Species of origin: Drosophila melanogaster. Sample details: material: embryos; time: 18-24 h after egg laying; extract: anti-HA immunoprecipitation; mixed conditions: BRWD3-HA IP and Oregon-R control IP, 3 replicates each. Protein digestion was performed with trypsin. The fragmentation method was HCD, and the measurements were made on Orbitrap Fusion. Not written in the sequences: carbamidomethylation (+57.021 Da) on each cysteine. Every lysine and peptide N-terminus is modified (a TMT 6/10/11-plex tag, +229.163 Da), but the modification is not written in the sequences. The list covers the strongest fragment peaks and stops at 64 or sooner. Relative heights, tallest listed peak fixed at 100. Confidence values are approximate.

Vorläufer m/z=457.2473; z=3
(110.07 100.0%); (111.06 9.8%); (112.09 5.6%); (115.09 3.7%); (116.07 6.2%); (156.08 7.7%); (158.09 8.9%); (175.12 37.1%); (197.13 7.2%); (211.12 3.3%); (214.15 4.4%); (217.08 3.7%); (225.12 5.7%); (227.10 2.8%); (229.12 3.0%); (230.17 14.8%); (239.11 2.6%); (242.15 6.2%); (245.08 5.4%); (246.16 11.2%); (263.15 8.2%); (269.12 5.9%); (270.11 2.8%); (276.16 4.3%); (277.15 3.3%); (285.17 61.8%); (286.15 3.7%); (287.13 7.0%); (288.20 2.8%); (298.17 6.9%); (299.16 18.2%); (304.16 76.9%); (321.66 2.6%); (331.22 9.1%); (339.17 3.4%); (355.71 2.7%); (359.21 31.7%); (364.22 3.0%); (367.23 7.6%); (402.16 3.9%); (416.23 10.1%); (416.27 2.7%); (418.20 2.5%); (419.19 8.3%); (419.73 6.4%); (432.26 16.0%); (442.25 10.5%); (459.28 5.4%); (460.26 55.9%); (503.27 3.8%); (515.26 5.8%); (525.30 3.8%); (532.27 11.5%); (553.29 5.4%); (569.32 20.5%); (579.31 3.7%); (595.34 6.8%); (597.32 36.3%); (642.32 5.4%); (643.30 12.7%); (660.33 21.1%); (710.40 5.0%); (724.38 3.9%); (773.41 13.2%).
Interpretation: ETHLQLDER
Conf.: 0.99
Mods: only the fixed ones; Formula: C55[13C]4H97N16[15N]O20; Calculated monoisotopic mass: 1368.7200 Da; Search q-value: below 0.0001; Protein's organism: Drosophila melanogaster; Neutral mass: 1368.720 Da; Order not fixed by the main ion series: none
Fragment assignments: 110.07: imm(H) | 112.09: imm(R-NH3) | 158.09: y1-NH3 | 175.12: y1 | 211.12: TH-CO internal | 214.15: LQ-CO internal | 217.08: DE-CO internal | 229.12: LD internal | 230.17: whole tag | 239.11: TH internal | 242.15: LQ internal | 245.08: DE internal | 286.15: y2-H2O | 287.13: y2-NH3 | 299.16: b3++ | 304.16: y2 | 321.66: y5-H2O++ | 331.22: a1 | 355.71: b4++ | 359.21: b1 | 402.16: y3-NH3 | 419.19: y3 | 419.73: b5++ | 432.26: a2 | 442.25: b2-H2O | 460.26: b2 | 532.27: y4 | 569.32: a3 | 579.31: b3-H2O | 597.32: b3 | 642.32: y5-H2O | 643.30: y5-NH3 | 660.33: y5 | 710.40: b4 | 773.41: y6